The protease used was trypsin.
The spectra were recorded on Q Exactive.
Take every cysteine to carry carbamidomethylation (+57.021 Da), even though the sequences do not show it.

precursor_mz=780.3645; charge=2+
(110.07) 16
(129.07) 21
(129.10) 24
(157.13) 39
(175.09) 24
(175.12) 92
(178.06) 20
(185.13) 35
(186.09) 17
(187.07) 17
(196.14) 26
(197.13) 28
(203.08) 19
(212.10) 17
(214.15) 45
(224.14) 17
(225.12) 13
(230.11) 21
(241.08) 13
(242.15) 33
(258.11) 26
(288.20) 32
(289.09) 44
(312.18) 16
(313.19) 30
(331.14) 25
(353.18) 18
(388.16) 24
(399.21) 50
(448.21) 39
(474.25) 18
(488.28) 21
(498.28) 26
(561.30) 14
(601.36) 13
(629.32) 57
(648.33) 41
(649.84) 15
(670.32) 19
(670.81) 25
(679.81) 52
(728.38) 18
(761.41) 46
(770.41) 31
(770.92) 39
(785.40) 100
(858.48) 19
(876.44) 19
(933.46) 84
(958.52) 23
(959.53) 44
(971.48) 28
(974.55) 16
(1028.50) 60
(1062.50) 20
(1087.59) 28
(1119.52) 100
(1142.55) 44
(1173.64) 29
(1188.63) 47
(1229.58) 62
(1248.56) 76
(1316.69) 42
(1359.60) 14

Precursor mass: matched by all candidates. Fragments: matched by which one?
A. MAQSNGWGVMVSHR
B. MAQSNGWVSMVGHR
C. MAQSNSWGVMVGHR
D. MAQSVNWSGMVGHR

Candidate A, MAQSNGWGVMVSHR.

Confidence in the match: secure, 99%
Matched peaks:
  110.07 imm(H)
  175.09 a2
  175.12 y1
  203.08 b2
  312.18 y2
  331.14 b3
  399.21 y3
  498.28 y4
  629.32 y5
  670.32 y12-H2O^2
  670.81 y12-NH3^2
  728.38 y6
  785.40 y7
  971.48 y8
  1028.50 y9
  1142.55 y10
  1229.58 y11